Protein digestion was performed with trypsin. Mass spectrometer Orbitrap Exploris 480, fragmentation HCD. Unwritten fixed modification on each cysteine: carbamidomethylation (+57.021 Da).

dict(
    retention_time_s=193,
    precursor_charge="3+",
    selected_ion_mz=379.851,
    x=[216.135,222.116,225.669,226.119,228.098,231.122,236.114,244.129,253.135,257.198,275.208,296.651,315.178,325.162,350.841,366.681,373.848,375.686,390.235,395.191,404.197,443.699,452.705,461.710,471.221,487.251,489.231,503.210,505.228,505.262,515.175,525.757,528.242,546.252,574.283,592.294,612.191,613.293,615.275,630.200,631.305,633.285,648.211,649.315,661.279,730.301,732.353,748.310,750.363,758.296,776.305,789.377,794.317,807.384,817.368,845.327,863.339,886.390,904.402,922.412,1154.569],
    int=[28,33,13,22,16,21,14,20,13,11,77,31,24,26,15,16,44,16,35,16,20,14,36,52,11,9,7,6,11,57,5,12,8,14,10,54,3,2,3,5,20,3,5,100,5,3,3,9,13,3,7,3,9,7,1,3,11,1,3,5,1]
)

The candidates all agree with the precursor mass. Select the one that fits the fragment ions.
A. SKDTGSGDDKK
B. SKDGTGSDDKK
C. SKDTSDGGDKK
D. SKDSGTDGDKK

SKDGTGSDDKK, option B. Matched b and y ions per candidate: 16 for A, 21 for B, 10 for C and 10 for D.

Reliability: confident
Peak assignments: 649.315 [y6], 275.208 [y2], 505.262 [y4], 592.294 [y5], 461.710 [y9²⁺], 373.848 [prec-H2O³⁺], 452.705 [y9-H2O²⁺], 390.235 [y3], 296.651 [y5²⁺], 216.135 [b2], 325.162 [y6²⁺], 244.129 [y4-H2O²⁺], 404.197 [y8²⁺], 631.305 [y6-H2O], 375.686 [y7²⁺], 395.191 [y8-H2O²⁺], 366.681 [y7-H2O²⁺], 350.841 [y10³⁺], 546.252 [b6], 236.114 [b5-H2O²⁺], 750.363 [y7], 253.135 [y4²⁺], 525.757 [y10²⁺], 471.221 [b5-H2O], 257.198 [y2-H2O], 863.339 [b9], 574.283 [y5-H2O], 748.310 [b8], 487.251 [y4-H2O], 528.242 [b6-H2O], 489.231 [b5], 807.384 [y8], 922.412 [y9], 845.327 [b9-H2O], 789.377 [y8-H2O], 615.275 [b7-H2O], 730.301 [b8-H2O], 732.353 [y7-H2O], 904.402 [y9-H2O], 633.285 [b7]